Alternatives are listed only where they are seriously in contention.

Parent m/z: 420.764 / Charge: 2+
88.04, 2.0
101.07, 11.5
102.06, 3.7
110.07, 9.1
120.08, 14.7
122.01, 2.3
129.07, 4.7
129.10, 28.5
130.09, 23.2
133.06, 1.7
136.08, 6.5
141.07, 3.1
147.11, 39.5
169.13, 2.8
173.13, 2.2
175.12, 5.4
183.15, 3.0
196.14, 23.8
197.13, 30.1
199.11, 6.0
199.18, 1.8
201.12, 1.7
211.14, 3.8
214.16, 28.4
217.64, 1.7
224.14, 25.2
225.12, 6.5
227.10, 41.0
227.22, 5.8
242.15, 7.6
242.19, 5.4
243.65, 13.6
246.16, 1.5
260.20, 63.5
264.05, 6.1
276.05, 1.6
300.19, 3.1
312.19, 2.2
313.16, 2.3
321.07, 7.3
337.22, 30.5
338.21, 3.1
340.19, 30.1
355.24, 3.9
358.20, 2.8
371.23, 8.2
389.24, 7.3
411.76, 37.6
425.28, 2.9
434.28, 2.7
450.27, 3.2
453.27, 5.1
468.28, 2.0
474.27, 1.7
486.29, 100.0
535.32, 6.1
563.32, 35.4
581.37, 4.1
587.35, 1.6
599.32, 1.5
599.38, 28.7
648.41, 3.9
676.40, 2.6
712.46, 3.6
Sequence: QLLPEIK - about even, 50%; or QLLPELK - about even, 50%
Neutral mass: 839.513 Da
Matched peaks, taking the likeliest candidate:
* 147.11 = y1
* 260.20 = y2
* 389.24 = y3
* 486.29 = y4
* 243.65 = y4^2
* 599.38 = y5
* 300.19 = y5^2
* 712.46 = y6
* 242.15 = b2
* 355.24 = b3
* 129.10 = y1-H2O
* 130.09 = y1-NH3
* 242.19 = y2-H2O
* 371.23 = y3-H2O
* 468.28 = y4-H2O
* 581.37 = y5-H2O
* 224.14 = b2-H2O
* 225.12 = b2-NH3
* 337.22 = b3-H2O
* 338.21 = b3-NH3
* 434.28 = b4-H2O
* 563.32 = b5-H2O
* 676.40 = b6-H2O
* 101.07 = a1
* 214.16 = a2
* 411.76 = parent-H2O^2
* 183.15 = int. LP-CO
* 199.11 = int. PE-CO
* 211.14 = int. LP
* 227.10 = int. PE
* 340.19 = int. LPE
* 453.27 = int. LLPE
* 102.06 = immonium E

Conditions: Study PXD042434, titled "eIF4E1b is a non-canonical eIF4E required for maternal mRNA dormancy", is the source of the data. organism=Danio rerio. The protease used was trypsin. Ion dissociation was performed by HCD.